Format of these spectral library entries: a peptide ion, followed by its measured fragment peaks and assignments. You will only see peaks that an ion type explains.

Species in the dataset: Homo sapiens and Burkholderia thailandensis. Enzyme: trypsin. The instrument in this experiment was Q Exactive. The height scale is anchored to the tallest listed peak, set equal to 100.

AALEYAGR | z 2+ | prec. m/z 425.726
102.055 11 imm(E)
112.087 4 imm(R-17)
115.087 40 a2
125.071 8 b2-18
136.076 33 imm(Y)
143.082 34 b2
157.134 19 int AL-28
158.092 10 y1-17
175.119 28 y1
185.129 9 int AL
207.113 9 int YA-28
215.115 7 y2-17
215.139 54 int LE-28
232.141 11 y2
235.108 5 int YA
243.134 39 int LE
256.166 11 b3
286.150 4 y3-17
303.177 24 y3
466.241 100 y4
577.272 16 y5-18
595.284 91 y5
708.367 52 y6
779.408 7 y7
Match probability: 99%

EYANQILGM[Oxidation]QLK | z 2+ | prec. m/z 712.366
101.071 8 imm(Q)
129.103 6 y1-18
130.086 8 y1-17
136.076 18 imm(Y)
147.113 16 y1
186.088 17 int AN
243.109 17 int NQ
260.197 8 y2
265.118 68 a2
275.103 16 b2-18
293.113 27 b2
314.146 14 int ANQ
333.122 6 int GM[Oxidation]Q
346.140 17 b3-18
356.193 6 int NQI
364.150 8 b3
370.246 5 y3-18
371.228 5 y3-17
388.256 10 y3
427.229 5 int ANQI
446.206 8 int LGM[Oxidation]Q
460.183 12 b4-18
461.171 5 b4-17
477.210 9 int YANQ
478.196 8 b4
528.315 25 y5-64
535.291 9 y4
588.241 33 b5-18
592.312 85 y5
606.251 9 b5
641.398 37 y6-64
701.325 10 b6-18
702.315 7 b6-17
705.396 100 y6
754.482 22 y7-64
818.481 51 y7
882.542 6 y8-64
929.515 12 y8-17
946.538 13 y8
996.584 9 y9-64
1060.584 19 y9
1067.620 9 y10-64
1131.620 16 y10
Match probability: 99%